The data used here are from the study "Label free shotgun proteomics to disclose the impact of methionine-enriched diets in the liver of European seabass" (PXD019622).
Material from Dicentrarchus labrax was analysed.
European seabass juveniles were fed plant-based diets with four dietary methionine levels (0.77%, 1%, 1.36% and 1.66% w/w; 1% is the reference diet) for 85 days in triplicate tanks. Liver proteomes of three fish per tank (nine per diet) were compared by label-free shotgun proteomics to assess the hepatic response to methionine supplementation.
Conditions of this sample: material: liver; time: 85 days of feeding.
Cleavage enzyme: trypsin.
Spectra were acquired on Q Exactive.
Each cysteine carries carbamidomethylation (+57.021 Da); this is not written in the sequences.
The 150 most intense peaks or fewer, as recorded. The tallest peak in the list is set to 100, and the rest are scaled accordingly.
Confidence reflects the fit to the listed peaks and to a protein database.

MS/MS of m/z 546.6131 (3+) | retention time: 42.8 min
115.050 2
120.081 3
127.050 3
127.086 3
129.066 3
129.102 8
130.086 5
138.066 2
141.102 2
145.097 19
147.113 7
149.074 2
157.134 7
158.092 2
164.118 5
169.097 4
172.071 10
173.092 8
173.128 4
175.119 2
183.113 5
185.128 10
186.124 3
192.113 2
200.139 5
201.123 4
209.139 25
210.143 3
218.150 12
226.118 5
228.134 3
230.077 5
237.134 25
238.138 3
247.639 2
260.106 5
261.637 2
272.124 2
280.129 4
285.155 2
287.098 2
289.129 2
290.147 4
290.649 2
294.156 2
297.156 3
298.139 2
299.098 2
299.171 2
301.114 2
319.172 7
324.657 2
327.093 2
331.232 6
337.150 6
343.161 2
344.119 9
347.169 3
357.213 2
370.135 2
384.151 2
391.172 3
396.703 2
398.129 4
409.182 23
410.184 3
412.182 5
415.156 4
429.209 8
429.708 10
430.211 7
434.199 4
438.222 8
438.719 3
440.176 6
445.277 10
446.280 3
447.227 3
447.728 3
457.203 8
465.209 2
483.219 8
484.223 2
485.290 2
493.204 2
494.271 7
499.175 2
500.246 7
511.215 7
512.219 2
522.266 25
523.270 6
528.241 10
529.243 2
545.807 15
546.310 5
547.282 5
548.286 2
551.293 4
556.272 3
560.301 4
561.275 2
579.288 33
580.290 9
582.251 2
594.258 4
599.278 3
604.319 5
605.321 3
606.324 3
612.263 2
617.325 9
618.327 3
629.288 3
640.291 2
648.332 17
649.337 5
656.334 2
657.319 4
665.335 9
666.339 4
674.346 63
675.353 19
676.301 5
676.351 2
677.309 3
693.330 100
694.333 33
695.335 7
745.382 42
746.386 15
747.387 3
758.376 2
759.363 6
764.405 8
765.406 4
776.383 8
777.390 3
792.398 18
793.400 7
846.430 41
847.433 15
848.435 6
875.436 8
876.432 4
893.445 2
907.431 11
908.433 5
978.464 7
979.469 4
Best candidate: HVGDLGNVTAGGDNIAK, confident
Formula: C68H112N22O25 | Precursor error: +0.3 ppm | Matched intensity: 70% | Source protein: Superoxide dismutase [Cu-Zn] (sod1, A0A8P4KCX6) | Residues: 81-97 | Protein's organism: Dicentrarchus labrax | Order not fixed by the main ion series: H1-V2
Assigned peaks:
147.113	y1
218.150	y2
331.232	y3
445.277	y4
560.301	y5
617.325	y6
674.346	y7
745.382	y8
846.430	y9
237.134	b2
294.156	b3
409.182	b4
522.266	b5
261.637	b5^2
579.288	b6
290.147	b6^2
693.330	b7
347.169	b7^2
792.398	b8
396.703	b8^2
893.445	b9
447.227	b9^2
129.102	y1-H2O
130.086	y1-NH3
200.139	y2-H2O
201.123	y2-NH3
656.334	y7-H2O
657.319	y7-NH3
391.172	b4-H2O
561.275	b6-H2O
676.301	b7-NH3
875.436	b9-H2O
438.222	b9-H2O^2
209.139	a2
494.271	a5
551.293	a6
665.335	a7
764.405	a8
115.050	GG internal
129.066	AG internal
145.097	TA-CO internal
172.071	GN internal
173.092	TA internal
228.134	NI internal
230.077	DN internal
272.124	VGD internal
285.155	LGN internal
287.098	GDN internal
299.171	NIA internal
301.114	AGGD internal
343.161	DNI internal
344.119	GGDN internal
210.143	a2+i
238.138	b2+i
290.649	b6^2+i
410.184	b4+i
446.280	y4+i
447.728	b9^2+i
523.270	b5+i
580.290	b6+i
618.327	y6+i
666.339	a7+i
675.353	y7+i
676.351	y7+2i
677.309	b7-NH3+i
694.333	b7+i
695.335	b7+2i
746.386	y8+i
747.387	y8+2i
765.406	a8+i
793.400	b8+i
847.433	y9+i
848.435	y9+2i
876.432	b9-H2O+i
Further peaks fit a co-eluting peptide: IAMQTLDSGR, charge 2, m/z 546.28; its peaks: y1 175.119, b2 185.128, y3 319.172, y4 434.199, y5 547.282, y6 648.332, y7 776.383, y8 907.431, y9 978.464